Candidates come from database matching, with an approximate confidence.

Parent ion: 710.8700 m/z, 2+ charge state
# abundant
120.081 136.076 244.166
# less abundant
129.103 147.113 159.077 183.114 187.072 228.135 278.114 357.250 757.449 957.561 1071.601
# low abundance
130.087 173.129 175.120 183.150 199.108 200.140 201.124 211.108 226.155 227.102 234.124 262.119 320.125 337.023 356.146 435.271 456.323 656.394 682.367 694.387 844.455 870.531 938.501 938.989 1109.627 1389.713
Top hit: DAYNSLTEAVLPK [0.99]
Mods: none
Theoretical neutral mass: 1419.7246 Da
Error: +0.6 ppm
Intensity explained: 72%
Protein: Protein NipSnap homolog 1 (NIPSNAP1, Q9BPW8)
Location: 85-97
Protein's organism: Homo sapiens
Measured neutral mass: 1419.725 Da
Peak identities:
ion	m/z
y1	147.113
y2	244.166
y3	357.250
y4	456.323
y6	656.394
y7	757.449
y8	870.531
y9	957.561
y10	1071.601
b2	187.072
y1-H2O	129.103
y1-NH3	130.087
y2-H2O	226.155
a2	159.077
SL-CO internal	173.129
SL-H2O internal	183.114
SL internal	201.124
YN internal	278.114
imm(Y)	136.076

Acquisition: This sample is of Homo sapiens origin. Experimental condition: strain: HEK293T; material: cells; method: Q Exactive, data-dependent MS/MS. Fragmentation = HCD.